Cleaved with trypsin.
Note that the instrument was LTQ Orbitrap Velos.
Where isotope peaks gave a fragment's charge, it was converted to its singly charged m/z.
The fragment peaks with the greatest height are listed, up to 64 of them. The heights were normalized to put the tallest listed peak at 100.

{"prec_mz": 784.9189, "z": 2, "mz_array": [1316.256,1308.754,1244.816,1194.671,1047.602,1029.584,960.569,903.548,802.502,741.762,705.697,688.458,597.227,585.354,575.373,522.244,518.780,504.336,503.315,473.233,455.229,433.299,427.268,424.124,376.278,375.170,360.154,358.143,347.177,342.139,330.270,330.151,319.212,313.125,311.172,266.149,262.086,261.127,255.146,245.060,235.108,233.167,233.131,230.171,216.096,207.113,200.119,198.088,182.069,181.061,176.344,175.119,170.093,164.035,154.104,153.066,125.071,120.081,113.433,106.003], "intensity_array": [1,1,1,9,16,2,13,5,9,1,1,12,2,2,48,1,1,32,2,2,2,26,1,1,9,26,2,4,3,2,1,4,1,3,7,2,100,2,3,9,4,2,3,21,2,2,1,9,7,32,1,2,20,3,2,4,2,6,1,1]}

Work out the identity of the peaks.
376.28 (y1), 433.30 (y2), 504.34 (y3), 575.37 (y4), 688.46 (y5), 802.50 (y6), 903.55 (y7), 960.57 (y8), 1047.60 (y9), 1194.67 (y10), 262.09 (b2), 375.17 (b3), 522.24 (b4), 1029.58 (y9-H2O), 198.09 (b2-CH4SO), 245.06 (b2-NH3), 311.17 (b3-CH4SO), 358.14 (b3-NH3), 347.18 (a3), 207.11 (int(FS-CO)), 216.10 (int(TN)), 233.13 (int(M[+15.9949]L-CO)), 235.11 (int(FS)), 261.13 (int(M[+15.9949]L)), 360.15 (int(SGTN)), 120.08 (imm(F)), 230.17 (tag ion)

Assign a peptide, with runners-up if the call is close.
1) NM[+15.9949]LFSGTNIAAGK[+229.1629], probability 99%

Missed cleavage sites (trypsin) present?
None present.

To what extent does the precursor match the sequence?
A theoretical m/z of 784.9188 puts the error at +0.1 ppm.

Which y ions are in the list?
y1, y2, y3, y4, y5, y6, y7, y8, y9 and y10.

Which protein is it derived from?
Sarcoplasmic/endoplasmic reticulum calcium ATPase 1 (Atp2a1, Q8R429), residues 206 to 218 (other genes whose proteins hold it: 1).